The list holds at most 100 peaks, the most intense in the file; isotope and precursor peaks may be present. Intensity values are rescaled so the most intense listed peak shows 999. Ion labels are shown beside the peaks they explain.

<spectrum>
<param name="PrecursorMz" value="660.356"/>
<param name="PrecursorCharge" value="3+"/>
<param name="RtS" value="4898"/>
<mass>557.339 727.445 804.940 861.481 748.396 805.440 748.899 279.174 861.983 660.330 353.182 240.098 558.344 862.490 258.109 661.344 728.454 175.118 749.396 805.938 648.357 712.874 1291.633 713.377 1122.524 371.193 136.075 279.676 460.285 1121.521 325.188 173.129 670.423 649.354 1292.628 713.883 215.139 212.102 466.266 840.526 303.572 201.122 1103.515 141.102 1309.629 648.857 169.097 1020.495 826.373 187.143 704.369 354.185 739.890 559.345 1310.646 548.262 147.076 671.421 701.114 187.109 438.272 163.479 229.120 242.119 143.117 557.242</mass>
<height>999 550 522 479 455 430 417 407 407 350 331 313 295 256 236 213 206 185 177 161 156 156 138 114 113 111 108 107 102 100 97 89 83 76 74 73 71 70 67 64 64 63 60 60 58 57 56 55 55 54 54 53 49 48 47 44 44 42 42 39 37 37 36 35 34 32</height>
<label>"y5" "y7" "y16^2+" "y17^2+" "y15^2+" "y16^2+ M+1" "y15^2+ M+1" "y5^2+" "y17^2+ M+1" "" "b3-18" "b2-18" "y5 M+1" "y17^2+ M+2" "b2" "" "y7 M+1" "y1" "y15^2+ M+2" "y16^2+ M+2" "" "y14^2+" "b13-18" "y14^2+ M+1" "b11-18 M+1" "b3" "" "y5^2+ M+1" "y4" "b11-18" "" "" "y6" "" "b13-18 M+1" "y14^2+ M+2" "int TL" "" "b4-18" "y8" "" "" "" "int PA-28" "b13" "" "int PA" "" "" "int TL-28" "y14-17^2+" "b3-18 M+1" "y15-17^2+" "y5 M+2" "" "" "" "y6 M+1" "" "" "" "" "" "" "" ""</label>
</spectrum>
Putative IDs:
1. EQLLAEFGAGTLGLPALTR plus a sodium ion in place of a proton (+21.982 Da), site not determined	very likely
Protein's organism: Bos taurus
Observed mass: 1978.046 Da

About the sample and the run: Sample from Bos taurus. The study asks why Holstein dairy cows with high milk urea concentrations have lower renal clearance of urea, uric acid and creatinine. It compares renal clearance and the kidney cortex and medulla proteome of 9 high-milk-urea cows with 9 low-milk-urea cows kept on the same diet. The sample: strain: German Holstein; material: kidney cortex and medulla; medium: total mixed ration, 15% crude protein. The protease used was trypsin. Recorded on Q Exactive HF.